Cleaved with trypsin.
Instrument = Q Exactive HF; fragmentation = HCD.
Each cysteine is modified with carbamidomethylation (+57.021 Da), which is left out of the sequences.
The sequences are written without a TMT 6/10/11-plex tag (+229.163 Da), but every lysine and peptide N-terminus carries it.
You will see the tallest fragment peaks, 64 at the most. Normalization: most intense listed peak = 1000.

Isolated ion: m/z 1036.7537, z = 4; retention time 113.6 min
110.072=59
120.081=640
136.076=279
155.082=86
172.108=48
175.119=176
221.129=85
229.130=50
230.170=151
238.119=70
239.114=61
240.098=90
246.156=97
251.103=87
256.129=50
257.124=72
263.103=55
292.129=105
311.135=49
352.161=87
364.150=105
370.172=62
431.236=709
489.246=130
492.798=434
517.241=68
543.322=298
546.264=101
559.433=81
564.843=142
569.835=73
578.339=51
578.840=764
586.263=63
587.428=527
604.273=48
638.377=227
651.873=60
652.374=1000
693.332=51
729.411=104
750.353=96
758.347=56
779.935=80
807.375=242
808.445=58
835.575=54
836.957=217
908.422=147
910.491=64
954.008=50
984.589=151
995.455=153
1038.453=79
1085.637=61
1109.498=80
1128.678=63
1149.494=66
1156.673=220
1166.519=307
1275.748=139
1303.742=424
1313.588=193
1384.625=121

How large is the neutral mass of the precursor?
It comes to 4142.986 Da, via (m/z − 1.00728) × 4.

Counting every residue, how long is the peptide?
The peptide has 37 residues.

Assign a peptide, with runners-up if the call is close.
KPGAGDTAFPGTGGFSATFDYQQAFGNSTGGFDGQAR
How sure: almost certain, 99%

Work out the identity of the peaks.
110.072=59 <?>
120.081=640 <imm. F>
136.076=279 <imm. Y>
155.082=86 <PG internal>
172.108=48 <?>
175.119=176 <y1>
221.129=85 <?>
229.130=50 <y2-NH3>
230.170=151 <tag ion>
238.119=70 <PGT-H2O internal>
239.114=61 <?>
240.098=90 <?>
246.156=97 <y2>
251.103=87 <?>
256.129=50 <PGT internal>
257.124=72 <QQ internal>
263.103=55 <FD internal>
292.129=105 <YQ internal>
311.135=49 <?>
352.161=87 <?>
364.150=105 <TFD internal>
370.172=62 <PGTGG internal>
431.236=709 <y4>
489.246=130 <?>
492.798=434 <b6(2+)>
517.241=68 <PGTGGF internal>
543.322=298 <b7(2+)>
546.264=101 <y5>
559.433=81 <a1>
564.843=142 <?>
569.835=73 <b8-H2O(2+)>
578.339=51 <?>
578.840=764 <b8(2+)>
586.263=63 <?>
587.428=527 <b1>
604.273=48 <?>
638.377=227 <?>
651.873=60 <?>
652.374=1000 <b9(2+)>
693.332=51 <y6>
729.411=104 <b11(2+)>
750.353=96 <y7>
758.347=56 <?>
779.935=80 <b12(2+)>
807.375=242 <y8>
808.445=58 <b13(2+)>
835.575=54 <?>
836.957=217 <b14(2+)>
908.422=147 <y9>
910.491=64 <b15(2+)>
954.008=50 <b16(2+)>
984.589=151 <b6>
995.455=153 <y10>
1038.453=79 <?>
1085.637=61 <b7>
1109.498=80 <y11>
1128.678=63 <a8>
1149.494=66 <y12-NH3>
1156.673=220 <b8>
1166.519=307 <y12>
1275.748=139 <a9>
1303.742=424 <b9>
1313.588=193 <y13>
1384.625=121 <y14>

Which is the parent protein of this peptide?
RNA-binding protein 14 (RBM14, Q96PK6), residues 167 to 203.

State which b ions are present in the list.
b1, b6, b7, b8, b9, b11, b12, b13, b14, b15 and b16.

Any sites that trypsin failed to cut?
Missed cleavages: none.

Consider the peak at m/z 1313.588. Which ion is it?
m/z 1313.588 = y13; the last 13 residues (FGNSTGGFDGQAR), charge 1+.